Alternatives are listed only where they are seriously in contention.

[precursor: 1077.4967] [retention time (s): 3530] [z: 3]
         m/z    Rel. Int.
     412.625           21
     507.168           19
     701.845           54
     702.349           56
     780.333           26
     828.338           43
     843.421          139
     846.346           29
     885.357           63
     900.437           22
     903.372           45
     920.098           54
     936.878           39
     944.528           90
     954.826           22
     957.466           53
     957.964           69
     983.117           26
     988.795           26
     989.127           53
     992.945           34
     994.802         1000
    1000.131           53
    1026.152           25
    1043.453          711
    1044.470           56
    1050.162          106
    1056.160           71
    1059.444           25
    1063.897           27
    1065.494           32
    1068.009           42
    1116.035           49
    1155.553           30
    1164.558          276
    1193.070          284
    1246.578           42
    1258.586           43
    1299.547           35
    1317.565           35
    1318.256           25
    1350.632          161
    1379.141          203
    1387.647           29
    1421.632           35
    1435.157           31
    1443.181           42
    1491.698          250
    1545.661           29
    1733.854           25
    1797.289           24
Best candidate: M[Oxidation]TPQGPSMGPPGYGGNPSVRPGLAQSGMDQSR (probable, 90%)
Calculated mass: 3229.4703 Da | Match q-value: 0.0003 | Source protein: SWI/SNF-related matrix-associated actin-dependent regulator of chromatin subfamily D member 1 (Smarcd1, Q61466) | Protein positions: 69-100 | Measured neutral mass: 3229.468 Da | Residues the ladder does not order: M1-T2, P6-S7, P11-Y13, P17-V19, P21-Q25, S26-R32
Peak identities:
y30+++ 994.802
y24++ 1193.070
y23++ 1164.558
y30++ 1491.698
y28++ 1379.141
y27++ 1350.632
y16++ 843.421
precursor-CH4SO+++ 1056.160
y19++ iso1 957.964
b9-H2O 885.357
y13++ iso1 702.349
y13++ 701.845
y19++ 957.466
y22++ 1116.035
b9 903.372
y25++ 1258.586
b8-H2O 828.338
y29++ 1443.181
y12 1246.578
b13-H2O 1299.547
b13 1317.565
b20++ 992.945
y23-H2O++ 1155.553
b16 1545.661
b8 846.346
y7 780.333
y17++ 900.437

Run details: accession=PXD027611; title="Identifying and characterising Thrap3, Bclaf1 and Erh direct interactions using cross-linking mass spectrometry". The sample analysed here came from Mus musculus. Sample conditions: strain: mouse embryonic stem cells; material: nuclear extract; treatment: DSSO cross-linking; extract: anti-ARID1A immunoprecipitation, high-pH reversed-phase fractionated. Proteolysis: trypsin. Instrument = Orbitrap Fusion Lumos; fragmentation = CID.